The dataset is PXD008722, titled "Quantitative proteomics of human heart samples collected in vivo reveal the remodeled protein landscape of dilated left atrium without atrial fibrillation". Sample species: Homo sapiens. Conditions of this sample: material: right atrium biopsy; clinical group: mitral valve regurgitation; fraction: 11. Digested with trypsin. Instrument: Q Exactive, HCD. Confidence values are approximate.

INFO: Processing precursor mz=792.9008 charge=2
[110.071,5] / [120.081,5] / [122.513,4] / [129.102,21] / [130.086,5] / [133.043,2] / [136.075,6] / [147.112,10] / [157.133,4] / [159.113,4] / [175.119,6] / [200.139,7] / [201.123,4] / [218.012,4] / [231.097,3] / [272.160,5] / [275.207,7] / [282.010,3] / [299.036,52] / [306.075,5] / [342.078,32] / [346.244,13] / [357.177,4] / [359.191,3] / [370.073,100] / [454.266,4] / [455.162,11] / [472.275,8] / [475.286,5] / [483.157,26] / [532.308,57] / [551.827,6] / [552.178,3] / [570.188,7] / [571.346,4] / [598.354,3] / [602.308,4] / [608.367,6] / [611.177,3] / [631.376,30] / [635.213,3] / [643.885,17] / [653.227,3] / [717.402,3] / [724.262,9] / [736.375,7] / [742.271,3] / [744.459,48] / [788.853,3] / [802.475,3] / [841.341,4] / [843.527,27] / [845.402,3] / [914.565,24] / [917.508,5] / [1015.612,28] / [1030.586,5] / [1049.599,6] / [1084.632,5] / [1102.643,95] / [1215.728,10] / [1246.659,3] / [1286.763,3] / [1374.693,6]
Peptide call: C(+47.98)M(+15.99)ALSTAVLVGEAKK
Conf.: high, 90%
Modifications: trioxidation on C1 and oxidation on M2
Precursor mass error: -1.8 ppm
Share of listed intensity explained: 87%
Backbone bonds with an ion: 14 of 14
Protein match: Methylmalonate-semialdehyde/malonate-semialdehyde dehydrogenase [acylating], mitochondrial (ALDH6A1, Q02252)
Protein positions: 317-331
Observed mass: 1583.787 Da
Order not fixed by the main ion series: none
Peak annotations: b3 (370.073), y11 (1102.643), y5 (532.308), b2 (299.036), y7 (744.459), a3 (342.078), y6 (631.376), y10 (1015.612), y8 (843.527), b4 (483.157), y9 (914.565), y1-H2O (129.102), y13++ (643.885), y3 (346.244), a4 (455.162), y12 (1215.728), y1 (147.112), b7-H2O (724.262), AK internal (200.139), b5 (570.188), y2 (275.207), y11++ (551.827), y12++ (608.367), b14-CH4SO (1374.693), y1-NH3 (130.086), b3-CH4SO (306.075), y11-H2O (1084.632), ALS internal (272.160), y4 (475.286), b8 (841.341), LS internal (201.123), VGEA internal (357.177), b5-H2O (552.178), y13 (1286.763), b6-H2O (653.227), STAV internal (359.191), b7 (742.271), y14++ (717.402)